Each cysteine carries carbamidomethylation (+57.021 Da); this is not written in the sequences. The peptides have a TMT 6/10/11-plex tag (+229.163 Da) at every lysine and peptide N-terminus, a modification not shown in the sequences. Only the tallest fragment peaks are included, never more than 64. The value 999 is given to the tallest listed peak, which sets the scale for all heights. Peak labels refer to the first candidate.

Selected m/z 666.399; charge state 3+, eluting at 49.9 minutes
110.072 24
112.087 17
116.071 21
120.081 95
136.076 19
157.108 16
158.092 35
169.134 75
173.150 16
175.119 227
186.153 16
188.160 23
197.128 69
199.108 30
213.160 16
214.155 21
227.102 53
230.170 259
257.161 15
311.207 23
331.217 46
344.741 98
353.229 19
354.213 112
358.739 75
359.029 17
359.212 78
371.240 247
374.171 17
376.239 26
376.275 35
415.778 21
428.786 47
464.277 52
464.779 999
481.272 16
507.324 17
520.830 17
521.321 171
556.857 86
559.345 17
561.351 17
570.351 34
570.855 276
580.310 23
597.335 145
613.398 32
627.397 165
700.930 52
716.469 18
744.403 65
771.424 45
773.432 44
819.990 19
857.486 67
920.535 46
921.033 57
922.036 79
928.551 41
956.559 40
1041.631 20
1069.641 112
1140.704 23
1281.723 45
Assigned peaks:
- y8 2+, 570.855
- cleaved tag, 230.170
- y1, 175.119
- y7 2+, 521.321
- y9 2+, 627.397
- b3, 597.335
- imm. F, 120.081
- b5, 857.486
- b4, 744.403
- y6-NH3 2+, 464.277
- y10 2+, 700.930
- b6, 956.559
- y1-NH3, 158.092
- imm. H, 110.072
- y8, 1140.704
- y7, 1041.631
- imm. R-NH3, 112.087
- y1-H2O, 157.108
Possible sequences:
1. MVHFIVPVKNQAR	fairly high
Modifications: only the fixed ones | Molecular formula: C86[13C]8H155N23[15N]2O20S | Monoisotopic mass: 1996.1810 Da | Backbone bonds with an ion: 5 of 12 | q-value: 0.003 | Protein's organism: Mus musculus | Precursor neutral mass: 1996.175 Da

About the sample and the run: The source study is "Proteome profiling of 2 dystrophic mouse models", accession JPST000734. Species sampled: Mus musculus. Recorded for this sample: strain: C57BL/6 background; material: tibialis anterior muscle; health: mixed: healthy and Duchenne muscular dystrophy models; multiplexed genotypes: wild type, mdx, mdx52 (3 mice each); fraction: IEF fraction 56. Proteins were cut into peptides with trypsin. Fragment spectra were generated by HCD and measured on Q Exactive.